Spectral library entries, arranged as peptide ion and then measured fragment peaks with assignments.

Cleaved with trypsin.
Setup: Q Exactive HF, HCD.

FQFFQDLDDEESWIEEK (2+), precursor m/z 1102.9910
159.091 7 imm W
165.069 3
165.086 2
165.102 42
186.091 4
195.076 2
203.066 3
213.087 3
215.138 3 int IE-CO
229.118 3 int DL
231.113 3
240.134 3
241.081 2
242.081 8
242.150 3
243.133 8 int IE
244.092 8 int QD
245.076 3 int DE
248.138 6 a2
258.146 10 y2-H2O
259.074 4
259.107 22 b2-NH3
260.197 2
267.149 17 int FF-CO
272.176 3
274.120 7 int SW
276.103 6
276.133 100 b2
295.143 8 int FF
298.140 2
316.150 5
331.233 2
344.145 3 int DLD
357.176 2 int QDL
360.105 3 int DDE
369.179 3
372.175 4 int IEE
374.121 5 int DEE
378.182 5
385.150 2
387.138 2
387.189 23 y3-H2O
391.161 10 int FQD
405.196 16 y3
406.175 6 b3-NH3
414.271 4
423.202 31 b3
443.138 3
445.192 4
455.177 3
461.149 3 int DEES
478.269 3
483.206 2
489.147 3 int DDEE
514.193 3
516.244 3 y8-H2O(2+)
518.285 16 y4
525.252 2
527.351 2
538.230 6 int FFQD
558.169 3
570.204 4
576.174 3
588.218 4
629.221 3
648.272 2
649.260 3
651.314 2
656.399 2
699.247 7
704.369 11 y5
705.361 4
717.259 4
744.245 4
747.236 2
786.280 3
791.392 14 y6
804.283 3
828.290 2
845.319 2
857.329 3
875.347 4
920.435 7 y7
972.360 2
992.389 2
1026.576 3
1049.478 7 y8
1128.630 2
1164.504 6 y9
1192.619 2
1193.623 2
1256.656 2
1279.534 9 y10
1321.654 3
1392.614 6 y11
1420.726 3
1507.645 9 y12
1618.672 7 y13-NH3
1635.684 2 y13
1782.750 3 y14
Assignment confidence: high

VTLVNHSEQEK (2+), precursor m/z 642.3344
96.530 8
101.071 22 imm Q
110.071 61 imm H
125.525 7
128.107 30
129.065 8
129.102 64 y1-H2O
130.086 30 y1-NH3
133.861 7
136.075 39
145.060 8
147.113 34 y1
155.116 8
173.129 50 a2
175.118 14
183.113 42 b2-H2O
185.165 16 int LV-CO
187.143 46 int TL-CO
201.123 32 b2
213.159 9 int LV
215.138 23 int TL
219.995 100
220.023 44
220.036 8
225.098 14 int HS
235.081 8
240.133 9
252.108 21 int NH
258.144 16 y2-H2O
276.155 13 y2
296.197 59 b3-H2O
314.204 14 b3
339.140 8 int NHS
351.175 8 int VNH
354.140 8 int HSE
379.175 10 y6(2+)
387.188 13 y3-NH3
442.234 8
468.183 9 int NHSE
477.229 8 y8-NH3(2+)
482.199 8 int HSEQ
551.151 9
577.767 15
620.286 46 y5
695.303 9
721.326 10
757.340 30 y6
854.366 12 y7-NH3
871.397 45 y7
871.567 7
897.576 8
970.447 25 y8
1083.549 11 y9
1185.590 9
Assignment confidence: high

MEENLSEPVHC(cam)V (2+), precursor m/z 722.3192
101.072 10
102.056 17 imm E
104.053 49 imm M
107.959 5
110.071 100 imm H
115.087 5
115.392 6
120.081 41
120.523 5
129.066 7
129.102 54
130.086 19
133.043 13 imm C(cam)
136.076 45
138.066 10
139.085 5
143.117 7
147.076 9
147.113 29
155.093 11
157.061 6
158.314 6
159.076 8
169.097 11
169.134 11
170.063 12
173.128 12
175.119 25
183.113 8
185.090 8
188.074 40
197.129 8
198.058 6
199.072 9
199.180 6
200.139 12
201.124 14
203.066 6
210.024 8
212.103 11
213.085 6
216.098 24
226.082 15
226.119 8
228.134 14
230.112 8
233.095 67 a2
233.165 12
237.134 11
241.082 14
244.068 7
244.093 21
259.093 11
260.106 9 y2-H2O
260.198 17
261.090 62 b2
261.157 9
265.128 9
278.117 26 y2
288.154 10
294.142 6
298.097 28
306.189 9
314.132 7 int SEP
316.110 8
316.148 42
322.188 5
334.187 20 int PVH
355.124 10 int EEN-H2O
357.177 6 int ENL
373.137 8 int EEN
384.206 6
390.135 14 b3
397.166 6 y3-H2O
409.172 7
415.118 9
415.175 96 y3
425.158 10
445.213 8
463.221 23
494.220 6 int PVHC(cam)
504.180 9 b4
514.242 8 y4
520.349 10
522.266 9
524.224 7
593.284 7
611.296 59 y5
662.079 12
664.046 8
710.284 7
748.405 9
827.369 17 y7
842.382 5
1054.477 6
Assignment confidence: high